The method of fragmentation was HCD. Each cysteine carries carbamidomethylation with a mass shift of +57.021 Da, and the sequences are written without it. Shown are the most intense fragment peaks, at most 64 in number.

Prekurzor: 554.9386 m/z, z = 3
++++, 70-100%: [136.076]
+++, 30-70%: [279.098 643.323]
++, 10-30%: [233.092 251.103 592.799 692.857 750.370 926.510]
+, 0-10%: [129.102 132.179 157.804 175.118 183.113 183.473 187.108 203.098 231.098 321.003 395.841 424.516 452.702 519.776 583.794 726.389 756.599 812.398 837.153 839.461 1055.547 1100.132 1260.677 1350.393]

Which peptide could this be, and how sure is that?
YDVTEESIKEFFR
Estimated confidence: near certain, 99%

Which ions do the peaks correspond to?
136.076 → imm Y
175.118 → y1
231.098 → TE internal
251.103 → a2
279.098 → b2
583.794 → y9-H2O++
592.799 → y9++
643.323 → y10++
692.857 → y11++
726.389 → y5
750.370 → y12++
926.510 → y7
1055.547 → y8

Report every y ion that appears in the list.
y1, y5, y7, y8, y9, y10, y11 and y12.

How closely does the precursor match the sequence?
Taking 554.9385 as the calculated m/z, the error equals +0.2 ppm.

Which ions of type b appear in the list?
b2.

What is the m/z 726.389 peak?
m/z 726.389, ion y5, the last 5 residues (KEFFR), charge 1+.